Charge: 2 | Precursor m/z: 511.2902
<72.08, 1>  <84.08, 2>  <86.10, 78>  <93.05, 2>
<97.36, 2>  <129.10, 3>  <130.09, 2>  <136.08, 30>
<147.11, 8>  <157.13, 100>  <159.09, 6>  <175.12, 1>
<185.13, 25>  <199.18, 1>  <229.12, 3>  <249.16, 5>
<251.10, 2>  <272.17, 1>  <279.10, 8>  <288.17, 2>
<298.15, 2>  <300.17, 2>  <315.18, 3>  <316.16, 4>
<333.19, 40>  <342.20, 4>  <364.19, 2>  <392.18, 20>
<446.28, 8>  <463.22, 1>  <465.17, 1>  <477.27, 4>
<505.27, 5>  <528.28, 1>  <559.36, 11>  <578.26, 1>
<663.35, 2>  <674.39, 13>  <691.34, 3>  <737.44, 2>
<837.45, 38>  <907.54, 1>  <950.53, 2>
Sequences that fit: {"ALYDLIWK": "high"}
Elemental formula: C51H76N10O12 | Monoisotopic mass: 1020.5644 Da | Cleavages seen: 7 of 7 | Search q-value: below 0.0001 | Precursor neutral mass: 1020.566 Da
Fragment assignments: 147.11 = y1, 333.19 = y2, 446.28 = y3, 559.36 = y4, 674.39 = y5, 837.45 = y6, 950.53 = y7, 185.13 = b2, 463.22 = b4, 129.10 = y1-H2O, 130.09 = y1-NH3, 315.18 = y2-H2O, 316.16 = y2-NH3, 157.13 = a2, 229.12 = int DL, 251.10 = int YD-CO, 272.17 = int IW-CO, 279.10 = int YD, 300.17 = int IW, 342.20 = int DLI, 392.18 = int LYD, 505.27 = int LYDL, 528.28 = int DLIW, 84.08 = imm(K-NH3), 86.10 = imm(L/I), 136.08 = imm(Y), 159.09 = imm(W)

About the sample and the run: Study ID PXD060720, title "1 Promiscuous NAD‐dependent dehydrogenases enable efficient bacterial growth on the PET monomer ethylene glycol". Organism: Paracoccus denitrificans SD1. Recorded for this sample: material: cells. Proteolysis was carried out with trypsin. Instrument = Orbitrap Exploris 480; fragmentation = HCD.